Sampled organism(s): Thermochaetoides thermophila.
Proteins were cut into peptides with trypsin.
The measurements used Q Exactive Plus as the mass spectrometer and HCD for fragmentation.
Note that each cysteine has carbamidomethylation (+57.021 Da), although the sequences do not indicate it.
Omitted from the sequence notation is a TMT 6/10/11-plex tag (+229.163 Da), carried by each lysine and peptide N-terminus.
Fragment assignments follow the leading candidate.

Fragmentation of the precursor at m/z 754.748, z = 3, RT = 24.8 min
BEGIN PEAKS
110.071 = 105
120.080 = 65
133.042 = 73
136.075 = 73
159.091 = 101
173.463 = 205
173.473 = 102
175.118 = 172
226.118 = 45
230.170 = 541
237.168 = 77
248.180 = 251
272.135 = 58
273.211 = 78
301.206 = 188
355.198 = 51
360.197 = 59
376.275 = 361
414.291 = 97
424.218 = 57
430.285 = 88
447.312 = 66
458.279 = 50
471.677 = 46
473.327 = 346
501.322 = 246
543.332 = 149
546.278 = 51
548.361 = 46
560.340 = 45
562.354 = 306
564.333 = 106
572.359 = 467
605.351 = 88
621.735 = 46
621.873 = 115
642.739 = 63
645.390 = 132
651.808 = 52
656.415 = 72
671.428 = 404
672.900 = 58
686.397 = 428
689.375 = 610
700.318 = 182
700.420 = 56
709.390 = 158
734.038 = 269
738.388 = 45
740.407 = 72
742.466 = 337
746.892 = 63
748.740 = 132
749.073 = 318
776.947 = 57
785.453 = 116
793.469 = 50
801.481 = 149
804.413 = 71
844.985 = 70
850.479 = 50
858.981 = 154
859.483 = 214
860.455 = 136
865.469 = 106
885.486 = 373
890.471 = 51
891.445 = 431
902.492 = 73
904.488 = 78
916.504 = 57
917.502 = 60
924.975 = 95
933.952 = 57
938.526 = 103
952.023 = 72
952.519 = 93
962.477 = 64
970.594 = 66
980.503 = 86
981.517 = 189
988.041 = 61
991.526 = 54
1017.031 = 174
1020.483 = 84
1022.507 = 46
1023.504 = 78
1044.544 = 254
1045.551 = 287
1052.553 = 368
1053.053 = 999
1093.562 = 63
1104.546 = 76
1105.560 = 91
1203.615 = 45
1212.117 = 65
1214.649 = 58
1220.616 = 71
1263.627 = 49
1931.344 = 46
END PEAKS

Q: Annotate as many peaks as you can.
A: 120.08 [immonium F]; 159.09 [immonium W]; 175.12 [y1+]; 230.17 [cleaved tag]; 272.14 [y2-NH3+]; 273.21 [a1+]; 301.21 [b1+]; 360.20 [y3+]; 414.29 [b2+]; 543.33 [b3+]; 546.28 [y4+]; 621.87 [b7++]; 656.42 [b4+]; 686.40 [b8++]; 689.38 [y9++]; 700.42 [internal-LNDK]; 746.89 [y10++]; 748.74 [prec-H2O+++]; 749.07 [prec-NH3+++]; 785.45 [b10++]; 850.48 [b11-NH3++]; 858.98 [b11++]; 859.48 [b11++ 13C]; 860.46 [y12++]; 885.49 [b6+]; 891.45 [y7+]; 924.98 [y13++]; 952.02 [b12++]; 952.52 [b12++ 13C]; 981.52 [y14++]; 1020.48 [y8+]

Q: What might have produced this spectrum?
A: AIELNDKEPTFWANR - very strong, 99%

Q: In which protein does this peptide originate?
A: Serine/threonine-protein phosphatase (CTHT_0028160, G0S7H5, Chaetomium thermophilum), residues 184 to 198.

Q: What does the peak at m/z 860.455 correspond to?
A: Assignment for m/z 860.455: y12++, i.e. the last 12 residues (LNDKEPTFWANR), charge 2+.